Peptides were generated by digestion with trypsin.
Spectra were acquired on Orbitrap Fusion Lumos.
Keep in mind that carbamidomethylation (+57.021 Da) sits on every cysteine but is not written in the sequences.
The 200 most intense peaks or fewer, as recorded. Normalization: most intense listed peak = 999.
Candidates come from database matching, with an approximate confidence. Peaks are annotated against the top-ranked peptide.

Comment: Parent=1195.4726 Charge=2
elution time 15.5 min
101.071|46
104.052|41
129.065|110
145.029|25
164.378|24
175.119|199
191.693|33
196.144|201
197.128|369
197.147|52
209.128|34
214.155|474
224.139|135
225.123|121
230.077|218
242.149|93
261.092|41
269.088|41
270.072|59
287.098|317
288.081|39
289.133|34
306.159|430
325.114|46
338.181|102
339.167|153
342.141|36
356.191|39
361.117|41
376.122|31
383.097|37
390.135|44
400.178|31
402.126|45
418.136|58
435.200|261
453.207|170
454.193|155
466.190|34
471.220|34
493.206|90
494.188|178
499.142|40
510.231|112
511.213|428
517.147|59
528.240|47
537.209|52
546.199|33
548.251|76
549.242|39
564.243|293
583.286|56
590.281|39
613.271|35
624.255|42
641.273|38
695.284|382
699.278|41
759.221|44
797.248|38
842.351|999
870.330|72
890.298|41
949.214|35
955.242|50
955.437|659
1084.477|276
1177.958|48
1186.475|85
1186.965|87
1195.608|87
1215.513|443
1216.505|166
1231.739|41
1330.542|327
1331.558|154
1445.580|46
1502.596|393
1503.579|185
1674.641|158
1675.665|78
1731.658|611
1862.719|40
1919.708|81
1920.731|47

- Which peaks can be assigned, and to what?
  [(175.119, "y1 +R"), (306.159, "y2 +M"), (435.200, "y3 +E"), (564.243, "y4 +E"), (695.284, "y5 +M"), (842.351, "y6 +F"), (955.437, "y7 +I"), (1084.477, "y8 +E"), (1215.513, "y9 +M"), (1330.542, "y10 +D"), (1445.580, "y11 +D"), (1502.596, "y12 +G"), (1674.641, "y14 +GD"), (1731.658, "y15 +G"), (1862.719, "y16 +M"), (1919.708, "y17 +G"), (242.149, "b2 +QI"), (356.191, "b3 +N"), (471.220, "b4 +D"), (528.240, "b5 +G"), (289.133, "y2-NH3"), (224.139, "b2-H2O"), (225.123, "b2-NH3"), (338.181, "b3-H2O"), (339.167, "b3-NH3"), (453.207, "b4-H2O"), (454.193, "b4-NH3"), (510.231, "b5-H2O"), (511.213, "b5-NH3"), (641.273, "b6-H2O"), (699.278, "b7-NH3"), (870.330, "b9-H2O"), (101.071, "a1"), (214.155, "a2"), (1186.475, "parent-H2O^2"), (230.077, "int(ND)"), (287.098, "int(NDG)"), (288.081, "int(DGD)"), (361.117, "int(DGMG)"), (390.135, "int(MEE)"), (418.136, "int(NDGM)"), (104.052, "Imm-M")]

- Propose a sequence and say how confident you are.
  * QINDGMGGDGDDMEIFMEEMR - secure, 99%

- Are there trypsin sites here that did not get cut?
  It has none.

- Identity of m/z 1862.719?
  The peak at m/z 1862.719 is assigned to y16, which represents the last 16 residues (MGGDGDDMEIFMEEMR), charge 1+.